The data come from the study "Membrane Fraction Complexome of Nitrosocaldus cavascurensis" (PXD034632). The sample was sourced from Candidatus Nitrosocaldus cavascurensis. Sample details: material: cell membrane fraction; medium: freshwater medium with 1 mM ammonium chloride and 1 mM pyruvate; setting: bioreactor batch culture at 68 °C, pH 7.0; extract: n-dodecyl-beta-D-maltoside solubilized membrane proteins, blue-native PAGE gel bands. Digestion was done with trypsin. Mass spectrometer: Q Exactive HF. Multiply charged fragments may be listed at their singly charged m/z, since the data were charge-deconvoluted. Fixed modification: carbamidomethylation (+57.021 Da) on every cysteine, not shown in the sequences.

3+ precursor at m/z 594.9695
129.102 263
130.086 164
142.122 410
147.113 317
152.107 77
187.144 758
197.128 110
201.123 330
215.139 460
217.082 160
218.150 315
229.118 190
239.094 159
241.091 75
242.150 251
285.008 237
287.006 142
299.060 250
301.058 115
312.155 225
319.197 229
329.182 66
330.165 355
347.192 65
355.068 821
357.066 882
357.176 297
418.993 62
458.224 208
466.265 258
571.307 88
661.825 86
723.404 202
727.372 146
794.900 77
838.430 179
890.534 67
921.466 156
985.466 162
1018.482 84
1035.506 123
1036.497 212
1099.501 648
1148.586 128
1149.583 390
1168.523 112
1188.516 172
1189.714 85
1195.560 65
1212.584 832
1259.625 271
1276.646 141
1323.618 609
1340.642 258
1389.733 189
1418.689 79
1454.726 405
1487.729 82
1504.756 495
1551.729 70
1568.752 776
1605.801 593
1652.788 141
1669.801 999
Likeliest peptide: ITDLQLNM[Oxidation]DKEFTAK
Probability correct: 99%
Also possible: n/a
Modifications: oxidation on M8; Molecular formula: C77H127N19O27S; Calculated mass: 1781.8870 Da; Precursor mass error: -0.2 ppm; Cleavages seen: 13 of 14; Source protein: YNCE-like beta-propeller domain-containing protein (NCAV_0415, A0A2K5APS5); Protein's organism: Candidatus Nitrosocaldus; Neutral mass: 1781.887 Da; Residues the ladder does not order: K10-E11
Peaks accounted for:
1669.801 → y14+
1212.584 → y10+
1568.752 → y13+
187.144 → a2+
1099.501 → y9+
1323.618 → y11-NH3+
1605.801 → y14-CH4SO+
1504.756 → y13-CH4SO+
215.139 → b2+
330.165 → b3+
201.123 → y2-NH3+
147.113 → y1+
218.150 → y2+
357.176 → int DLQ
129.102 → y1-H2O+
466.265 → y4+
1340.642 → y11+
242.150 → int LQ
319.197 → y3+
312.155 → b3-H2O+
458.224 → int TDLQ
723.404 → y6+
229.118 → int DL
1389.733 → y12-CH4SO+
838.430 → y7+
130.086 → y1-NH3+
985.466 → y8+
217.082 → int TD
921.466 → y8-CH4SO+
727.372 → y12++
1652.788 → y14-NH3+
1276.646 → y11-CH4SO+
1148.586 → y10-CH4SO+
1035.506 → y9-CH4SO+
197.128 → b2-H2O+
571.307 → b5+
661.825 → y11-H2O++
1551.729 → y13-NH3+
1195.560 → y10-NH3+